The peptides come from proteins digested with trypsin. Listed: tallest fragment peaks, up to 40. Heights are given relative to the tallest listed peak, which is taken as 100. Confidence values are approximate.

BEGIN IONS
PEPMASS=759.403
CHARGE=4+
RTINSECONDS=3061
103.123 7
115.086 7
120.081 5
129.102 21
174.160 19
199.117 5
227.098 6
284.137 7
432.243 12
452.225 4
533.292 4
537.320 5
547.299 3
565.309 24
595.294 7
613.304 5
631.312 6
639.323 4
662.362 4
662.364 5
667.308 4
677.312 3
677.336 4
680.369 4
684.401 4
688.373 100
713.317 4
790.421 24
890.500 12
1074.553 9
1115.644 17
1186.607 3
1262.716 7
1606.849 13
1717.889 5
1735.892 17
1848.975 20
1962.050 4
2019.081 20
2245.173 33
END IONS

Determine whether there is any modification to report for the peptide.
Modifications to report: none.

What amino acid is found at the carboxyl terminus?
Lysine, i.e. K.

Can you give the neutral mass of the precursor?
(m/z − 1.00728) × 4 = 3033.583 Da.

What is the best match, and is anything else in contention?
GTVHGLPQPEGLLESQEFPKPIFTPSTK [confident]

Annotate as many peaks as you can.
120.08 immonium F
129.10 y1-18
432.24 y4
452.23 b5
533.29 y5
547.30 b6-18
565.31 b6
662.36 b7
790.42 b8
890.50 y8
1115.64 y10
1262.72 y11
1606.85 y14
1717.89 y15-18
1735.89 y15
1848.98 y16
1962.05 y17
2019.08 y18
2245.17 y20

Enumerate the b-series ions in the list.
b5, b6, b7 and b8.

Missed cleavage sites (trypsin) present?
No missed sites.